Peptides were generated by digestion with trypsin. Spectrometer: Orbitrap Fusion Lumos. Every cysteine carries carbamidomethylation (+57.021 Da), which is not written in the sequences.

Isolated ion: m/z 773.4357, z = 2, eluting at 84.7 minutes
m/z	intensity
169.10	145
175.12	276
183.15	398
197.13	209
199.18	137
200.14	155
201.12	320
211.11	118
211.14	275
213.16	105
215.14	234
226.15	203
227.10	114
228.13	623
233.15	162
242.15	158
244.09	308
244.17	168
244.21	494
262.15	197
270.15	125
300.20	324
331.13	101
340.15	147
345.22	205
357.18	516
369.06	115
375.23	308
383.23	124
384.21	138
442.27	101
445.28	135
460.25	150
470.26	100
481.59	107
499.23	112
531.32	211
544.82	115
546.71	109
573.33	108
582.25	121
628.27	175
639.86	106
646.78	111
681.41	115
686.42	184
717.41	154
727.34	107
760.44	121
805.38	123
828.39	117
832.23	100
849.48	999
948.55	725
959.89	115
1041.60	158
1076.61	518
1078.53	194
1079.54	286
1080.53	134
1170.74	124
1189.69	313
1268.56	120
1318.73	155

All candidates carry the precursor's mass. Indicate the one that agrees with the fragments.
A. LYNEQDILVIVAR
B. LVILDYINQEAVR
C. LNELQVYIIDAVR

The peptide is LNELQVYIIDAVR (C).

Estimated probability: 99%
Peak annotations:
175.12  y1
200.14  a2
211.11  b2-NH3
228.13  b2
340.15  b3-NH3
345.22  y3
357.18  b3
442.27  a4
460.25  y4
470.26  b4
573.33  y5
686.42  y6
849.48  y7
948.55  y8
1076.61  y9
1189.69  y10
1318.73  y11
Likely co-fragmented peptide: HDVFEVTSENYNILLTALNK, 3+, precursor 774.07. Ions: y4 445.28, b4 499.23, b5 628.27, b6 727.34, b7 828.39